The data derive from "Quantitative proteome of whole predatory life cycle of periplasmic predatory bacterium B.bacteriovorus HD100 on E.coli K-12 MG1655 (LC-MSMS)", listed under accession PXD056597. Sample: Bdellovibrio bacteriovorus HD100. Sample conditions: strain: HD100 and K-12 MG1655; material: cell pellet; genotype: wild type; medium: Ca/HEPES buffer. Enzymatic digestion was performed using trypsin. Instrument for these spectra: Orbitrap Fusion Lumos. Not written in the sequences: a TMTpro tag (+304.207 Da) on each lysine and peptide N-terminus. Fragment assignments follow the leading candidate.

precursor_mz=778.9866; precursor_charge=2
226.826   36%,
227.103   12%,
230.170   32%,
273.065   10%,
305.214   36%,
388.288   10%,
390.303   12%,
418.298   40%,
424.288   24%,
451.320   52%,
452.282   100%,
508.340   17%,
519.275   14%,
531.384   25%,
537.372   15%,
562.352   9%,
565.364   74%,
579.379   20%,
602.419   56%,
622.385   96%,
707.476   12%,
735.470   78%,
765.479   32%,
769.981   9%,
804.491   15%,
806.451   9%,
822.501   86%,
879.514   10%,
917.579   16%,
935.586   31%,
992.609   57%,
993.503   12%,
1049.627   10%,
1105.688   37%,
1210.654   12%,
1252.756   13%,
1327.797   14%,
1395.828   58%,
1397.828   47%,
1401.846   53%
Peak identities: 451.320 -> y1+ +K | 508.340 -> y2+ +G | 1105.688 -> y9+ | 452.282 -> b1+ +F | 565.364 -> b2+ +I | 622.385 -> b3+ +G | 735.470 -> b4+ +L | 822.501 -> b5+ +S | 935.586 -> b6+ +L | 992.609 -> b7+ +G | 1049.627 -> b8+ +G | 804.491 -> b5-H2O+ | 917.579 -> b6-H2O+ | 424.288 -> a1+ | 537.372 -> a2+ | 707.476 -> a4+ | 769.981 -> precursor-H2O++ | 305.214 -> intact tag
Candidate: FIGLSLGGGK
Probability correct: 99%
Molecular formula: C60[13C]14H123N13[15N]4O18 | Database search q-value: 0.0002 | Source protein: DUF429 domain-containing protein (Bd1028, Q6MP38) | Location: 44-53 | Protein's organism: Bdellovibrio bacteriovorus | Residues the ladder does not order: none